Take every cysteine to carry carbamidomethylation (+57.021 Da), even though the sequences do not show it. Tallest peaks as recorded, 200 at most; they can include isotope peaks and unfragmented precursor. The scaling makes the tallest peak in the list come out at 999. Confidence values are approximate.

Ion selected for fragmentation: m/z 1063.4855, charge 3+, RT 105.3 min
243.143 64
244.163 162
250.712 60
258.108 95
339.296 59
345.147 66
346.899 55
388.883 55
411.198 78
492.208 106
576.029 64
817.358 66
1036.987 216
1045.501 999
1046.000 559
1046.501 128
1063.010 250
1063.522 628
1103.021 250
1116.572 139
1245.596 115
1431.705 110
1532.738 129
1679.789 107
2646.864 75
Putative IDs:
1. FSQEYESIDPGQQFTWENSNSEVNKPK [very likely]
Modified residues: none
Calculated mass: 3187.4371 Da
Precursor mass error: -0.7 ppm
Share of listed intensity explained: 70%
Bonds covered: 9 of 26
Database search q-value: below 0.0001
Stretches of unproven order: F1-E4, Y5-I8, P10-Q13, N18-K25, P26-K27
Interpreted peaks: y2 at 244.163, y10 at 1116.572, y11 at 1245.596, y12 at 1431.705, y13 at 1532.738, y14 at 1679.789, y18 2+ at 1045.501, y19 2+ at 1103.021, b4 at 492.208, y18-NH3 2+ at 1036.987, internal-NK at 243.143, internal-QE at 258.108, internal-PGQQ at 411.198, y18 2+ isotope at 1046.000, y18 2+ 2nd isotope at 1046.501

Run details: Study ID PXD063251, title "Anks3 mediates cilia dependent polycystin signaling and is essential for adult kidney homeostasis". This one is from Mus musculus. Recorded for this sample: strain: Pkd1 flox/flox; Pax8rtTA; TetOCre; material: primary kidney cell culture; extract: anti-Anks3 immunoprecipitate, 75 kDa gel band. Proteolytic enzyme: trypsin. Run on Q Exactive Plus.